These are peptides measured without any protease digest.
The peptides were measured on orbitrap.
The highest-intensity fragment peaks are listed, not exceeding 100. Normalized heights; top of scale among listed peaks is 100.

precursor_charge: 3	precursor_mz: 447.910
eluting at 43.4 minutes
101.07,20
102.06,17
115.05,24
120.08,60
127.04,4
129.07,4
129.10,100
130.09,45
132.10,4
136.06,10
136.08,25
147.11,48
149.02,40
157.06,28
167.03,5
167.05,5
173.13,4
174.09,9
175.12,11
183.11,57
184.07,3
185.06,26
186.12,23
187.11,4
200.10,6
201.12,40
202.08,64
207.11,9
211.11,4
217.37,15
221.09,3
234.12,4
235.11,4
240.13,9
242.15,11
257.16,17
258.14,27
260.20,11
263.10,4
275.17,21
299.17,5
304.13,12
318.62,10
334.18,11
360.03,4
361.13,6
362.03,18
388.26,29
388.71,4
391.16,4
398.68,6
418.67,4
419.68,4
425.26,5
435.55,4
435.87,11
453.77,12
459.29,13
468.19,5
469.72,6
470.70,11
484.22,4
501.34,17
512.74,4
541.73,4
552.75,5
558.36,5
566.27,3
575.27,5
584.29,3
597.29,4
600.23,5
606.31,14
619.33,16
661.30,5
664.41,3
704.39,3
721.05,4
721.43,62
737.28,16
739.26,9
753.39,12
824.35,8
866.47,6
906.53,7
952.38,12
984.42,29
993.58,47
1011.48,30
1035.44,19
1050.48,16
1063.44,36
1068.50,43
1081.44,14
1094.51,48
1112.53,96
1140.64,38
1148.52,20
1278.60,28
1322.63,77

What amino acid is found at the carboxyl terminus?
K, lysine.

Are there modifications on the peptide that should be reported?
Nope.

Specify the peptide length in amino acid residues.
The peptide has 12 residues.

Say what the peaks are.
147.11 -> y1, 275.17 -> y2, 388.26 -> y3, 501.34 -> y4, 664.41 -> y5, 721.43 -> y6, 425.26 -> y7(2+), 906.53 -> y8, 453.77 -> y8(2+), 993.58 -> y9, 1140.64 -> y10, 202.08 -> b2, 129.10 -> y1-18, 130.09 -> y1-17, 257.16 -> y2-18, 258.14 -> y2-17, 704.39 -> y6-17, 619.33 -> y11-17(2+), 184.07 -> b2-18, 185.06 -> b2-17, 661.30 -> b7-17, 824.35 -> b8-17, 174.09 -> a2, 334.18 -> int GYI, 101.07 -> imm. Q, 120.08 -> imm. F, 136.08 -> imm. Y

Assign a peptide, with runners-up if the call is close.
SNFSGKGYIIQK
Posterior probability: 99%
Competing matches: none

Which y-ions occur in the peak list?
y1, y2, y3, y4, y5, y6, y7, y8, y9 and y10.